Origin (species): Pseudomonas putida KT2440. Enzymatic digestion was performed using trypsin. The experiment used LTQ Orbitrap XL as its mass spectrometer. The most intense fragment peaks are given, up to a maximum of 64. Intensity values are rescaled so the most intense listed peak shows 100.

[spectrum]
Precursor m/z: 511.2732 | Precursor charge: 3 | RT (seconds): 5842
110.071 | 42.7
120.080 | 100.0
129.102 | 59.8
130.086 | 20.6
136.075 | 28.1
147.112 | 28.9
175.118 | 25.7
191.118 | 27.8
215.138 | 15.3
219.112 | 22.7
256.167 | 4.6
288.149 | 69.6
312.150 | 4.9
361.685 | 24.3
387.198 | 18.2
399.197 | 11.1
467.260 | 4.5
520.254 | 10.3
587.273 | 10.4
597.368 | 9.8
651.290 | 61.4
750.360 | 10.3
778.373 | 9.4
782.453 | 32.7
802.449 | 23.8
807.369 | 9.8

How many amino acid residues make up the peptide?
Peptide length = 13 residues.

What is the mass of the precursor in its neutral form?
M = (m/z − 1.00728) × 3 = 1530.798 Da.

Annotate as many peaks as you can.
147.112 (y1 +K); 597.368 (y5); 782.453 (y7 +GQ); 520.254 (b4); 651.290 (b5 +M); 750.360 (b6 +V); 807.369 (b7 +G); 587.273 (b10++ +QTH); 129.102 (y1-H2O); 130.086 (y1-NH3); 110.071 (Imm-H); 120.080 (Imm-F)

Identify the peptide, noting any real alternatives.
1. SFREMVGQTHVLK: 99%

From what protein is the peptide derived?
DNA polymerase III subunit gamma/tau (dnaX, Q88F30), residues 14 to 26.

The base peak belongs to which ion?
m/z 120.080 is labelled Imm-F, which refers to the immonium ion of phenylalanine.